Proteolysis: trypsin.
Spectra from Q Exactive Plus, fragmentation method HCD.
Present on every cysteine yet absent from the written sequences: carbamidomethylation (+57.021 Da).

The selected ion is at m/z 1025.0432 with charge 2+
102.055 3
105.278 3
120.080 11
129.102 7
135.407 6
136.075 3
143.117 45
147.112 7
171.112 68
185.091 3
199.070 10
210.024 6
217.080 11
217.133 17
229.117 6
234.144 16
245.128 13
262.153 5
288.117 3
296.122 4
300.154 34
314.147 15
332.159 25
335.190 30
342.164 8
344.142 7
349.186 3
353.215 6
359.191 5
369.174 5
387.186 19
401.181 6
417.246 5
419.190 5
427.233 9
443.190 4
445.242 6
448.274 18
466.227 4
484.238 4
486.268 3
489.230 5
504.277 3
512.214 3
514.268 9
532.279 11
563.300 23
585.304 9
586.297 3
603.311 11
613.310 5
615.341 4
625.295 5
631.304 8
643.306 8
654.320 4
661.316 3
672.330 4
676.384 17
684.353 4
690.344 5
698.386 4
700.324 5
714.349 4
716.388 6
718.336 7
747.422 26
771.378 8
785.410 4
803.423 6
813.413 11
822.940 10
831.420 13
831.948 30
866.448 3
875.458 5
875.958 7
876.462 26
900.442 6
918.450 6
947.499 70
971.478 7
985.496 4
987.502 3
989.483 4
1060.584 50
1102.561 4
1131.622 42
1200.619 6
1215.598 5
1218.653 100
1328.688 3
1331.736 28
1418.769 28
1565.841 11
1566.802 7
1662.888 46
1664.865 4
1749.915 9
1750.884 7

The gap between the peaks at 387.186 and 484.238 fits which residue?
A gap of 97.052 fits proline (P), residue mass 97.053.

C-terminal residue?
It is lysine (K).

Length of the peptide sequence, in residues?
Residue count: 20.

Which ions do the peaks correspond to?
147.112 = y_1+ +K, 234.144 = y_2+ +S, 335.190 = y_3+ +T, 448.274 = y_4+ +I, 563.300 = y_5+ +D, 676.384 = y_6+ +L, 747.422 = y_7+ +A, 876.462 = y_8+ +E, 947.499 = y_9+ +A, 1060.584 = y_10+ +I, 1131.622 = y_11+ +A, 1218.653 = y_12+ +S, 1331.736 = y_13+ +L, 1418.769 = y_14+ +S, 1565.841 = y_15+ +F, 1662.888 = y_16+ +P, 831.948 = y_16++, 1749.915 = y_17+ +S, 875.458 = y_17++, 171.112 = b_2+ +AV, 300.154 = b_3+ +E, 387.186 = b_4+ +S, 484.238 = b_5+ +P, 631.304 = b_6+ +F, 718.336 = b_7+ +S, 831.420 = b_8+ +L, 918.450 = b_9+ +S, 989.483 = b_10+ +A, 129.102 = y_1-H2O+, 822.940 = y_16-H2O++, 369.174 = b_4-H2O+, 466.227 = b_5-H2O+, 700.324 = b_7-H2O+, 813.413 = b_8-H2O+, 900.442 = b_9-H2O+, 971.478 = b_10-H2O+, 143.117 = a_2+, 359.191 = a_4+, 603.311 = a_6+, 690.344 = a_7+, 803.423 = a_8+, 185.091 = int. SP, 199.070 = int. ES-H2O, 217.080 = int. ES, 217.133 = int. PF-CO, 229.117 = int. VE, 245.128 = int. PF, 314.147 = int. SPF-H2O, 332.159 = int. SPF, 419.190 = int. SPFS, 445.242 = int. PFSL, 102.055 = immonium E, 120.080 = immonium F, 875.958 = y_17++ 13C

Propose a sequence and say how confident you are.
#1 AVESPFSLSAIAEALDITSK, 99%

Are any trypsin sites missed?
None were missed.

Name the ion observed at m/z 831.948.
It is y_16++ at m/z 831.948: the last 16 residues (PFSLSAIAEALDITSK), charge 2+.

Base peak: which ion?
The identity of the m/z 1218.653 peak is y_12+: the last 12 residues (SAIAEALDITSK), charge 1+.